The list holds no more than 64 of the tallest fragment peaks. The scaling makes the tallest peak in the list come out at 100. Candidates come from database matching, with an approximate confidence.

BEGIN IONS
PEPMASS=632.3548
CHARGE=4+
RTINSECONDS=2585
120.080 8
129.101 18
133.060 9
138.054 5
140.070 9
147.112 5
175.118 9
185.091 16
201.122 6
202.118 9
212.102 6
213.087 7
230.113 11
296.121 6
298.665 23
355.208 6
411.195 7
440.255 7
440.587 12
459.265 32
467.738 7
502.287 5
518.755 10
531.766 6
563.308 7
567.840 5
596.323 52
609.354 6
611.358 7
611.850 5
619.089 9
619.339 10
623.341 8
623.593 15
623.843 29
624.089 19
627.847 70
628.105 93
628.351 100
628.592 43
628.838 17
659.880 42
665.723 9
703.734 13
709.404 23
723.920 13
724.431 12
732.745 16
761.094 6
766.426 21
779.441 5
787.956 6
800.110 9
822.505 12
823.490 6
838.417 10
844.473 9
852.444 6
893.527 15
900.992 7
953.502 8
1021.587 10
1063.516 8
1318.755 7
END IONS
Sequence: QTTSNLGHLQKPSIQALIHGLNR (very high)
Modified residues: none
Error: +2.9 ppm
Backbone bonds with an ion: 16 of 22
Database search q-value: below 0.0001
Observed mass: 2525.390 Da
Interpreted peaks: 175.118 is y1 | 185.091 is PS internal | 201.122 is SI internal | 202.118 is a2 | 212.102 is b2-H2O | 213.087 is b2-NH3 | 230.113 is b2 | 298.665 is y5++ | 355.208 is y6++ | 411.195 is b8-H2O++ | 440.255 is y12+++ | 459.265 is y4 | 467.738 is b9-H2O++ | 531.766 is b10-H2O++ | 567.840 is y10++ | 596.323 is y5 | 611.358 is y11++ | 627.847 is prec-H2O++++ | 659.880 is y12++ | 665.723 is y18+++ | 703.734 is y19+++ | 709.404 is y6 | 723.920 is y13++ | 732.745 is y20+++ | 766.426 is y21+++ | 779.441 is y14-NH3++ | 787.956 is y14++ | 800.110 is y22+++ | 893.527 is y8 | 1021.587 is y9 | 1063.516 is b10-NH3 | 1318.755 is y12

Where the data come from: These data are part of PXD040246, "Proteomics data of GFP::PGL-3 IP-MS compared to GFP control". Origin (species): Caenorhabditis elegans. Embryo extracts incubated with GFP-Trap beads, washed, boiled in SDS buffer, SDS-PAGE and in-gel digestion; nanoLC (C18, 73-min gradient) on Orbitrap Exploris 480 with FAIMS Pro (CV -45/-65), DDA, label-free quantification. Recorded for this sample: material: embryos; treatment: heat stress (26 °C); extract: GFP-Trap immunoprecipitation. The peptides result from digestion with trypsin. Measured on Orbitrap Exploris 480 (HCD).